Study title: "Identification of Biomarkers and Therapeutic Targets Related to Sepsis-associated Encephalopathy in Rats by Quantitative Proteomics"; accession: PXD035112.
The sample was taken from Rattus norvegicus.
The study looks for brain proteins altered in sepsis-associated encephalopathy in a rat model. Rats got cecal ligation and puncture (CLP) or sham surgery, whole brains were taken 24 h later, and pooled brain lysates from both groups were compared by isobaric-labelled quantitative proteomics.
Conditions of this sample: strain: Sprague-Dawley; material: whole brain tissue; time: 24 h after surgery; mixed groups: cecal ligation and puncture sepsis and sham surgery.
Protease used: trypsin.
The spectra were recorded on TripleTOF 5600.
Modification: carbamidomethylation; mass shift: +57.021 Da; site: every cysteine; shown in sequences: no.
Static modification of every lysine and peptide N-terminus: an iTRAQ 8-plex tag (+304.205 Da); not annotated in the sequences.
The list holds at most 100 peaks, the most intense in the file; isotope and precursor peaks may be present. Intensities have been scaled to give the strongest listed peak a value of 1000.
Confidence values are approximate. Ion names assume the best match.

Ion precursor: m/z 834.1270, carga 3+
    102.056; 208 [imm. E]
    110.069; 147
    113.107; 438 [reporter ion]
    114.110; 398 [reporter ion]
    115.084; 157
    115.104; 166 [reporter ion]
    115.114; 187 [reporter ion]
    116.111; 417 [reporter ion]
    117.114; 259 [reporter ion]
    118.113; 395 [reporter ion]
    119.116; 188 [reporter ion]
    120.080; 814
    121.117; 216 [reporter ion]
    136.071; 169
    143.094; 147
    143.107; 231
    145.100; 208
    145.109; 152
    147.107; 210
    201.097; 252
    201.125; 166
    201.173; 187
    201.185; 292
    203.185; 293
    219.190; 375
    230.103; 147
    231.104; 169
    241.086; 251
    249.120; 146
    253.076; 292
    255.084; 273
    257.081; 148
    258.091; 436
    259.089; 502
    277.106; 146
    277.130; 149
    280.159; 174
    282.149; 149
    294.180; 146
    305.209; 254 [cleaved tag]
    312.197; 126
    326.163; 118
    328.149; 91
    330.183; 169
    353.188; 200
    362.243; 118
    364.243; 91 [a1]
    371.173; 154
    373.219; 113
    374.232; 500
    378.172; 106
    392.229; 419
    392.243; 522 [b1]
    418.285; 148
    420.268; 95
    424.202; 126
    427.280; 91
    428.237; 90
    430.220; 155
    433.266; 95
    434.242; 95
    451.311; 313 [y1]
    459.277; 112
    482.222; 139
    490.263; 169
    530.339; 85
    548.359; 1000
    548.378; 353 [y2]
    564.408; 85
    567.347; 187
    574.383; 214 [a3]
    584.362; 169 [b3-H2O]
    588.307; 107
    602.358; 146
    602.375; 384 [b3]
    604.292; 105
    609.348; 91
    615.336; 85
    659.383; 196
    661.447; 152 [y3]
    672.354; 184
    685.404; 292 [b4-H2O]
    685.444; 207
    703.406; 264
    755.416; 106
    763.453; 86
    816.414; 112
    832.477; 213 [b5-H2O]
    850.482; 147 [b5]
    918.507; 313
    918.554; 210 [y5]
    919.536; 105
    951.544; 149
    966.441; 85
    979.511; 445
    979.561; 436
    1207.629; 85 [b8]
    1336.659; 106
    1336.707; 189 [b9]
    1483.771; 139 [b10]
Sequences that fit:
- SPITFEVEEFVPCIPK (0.99)
Molecular formula: C102[13C]14H182N24[15N]2O32S; Matched intensity: 30%; Bonds covered: 10 of 15; Neutral mass: 2499.359 Da; Residues the ladder does not order: P2-I3, T4-F5, E6-E8, P12-C13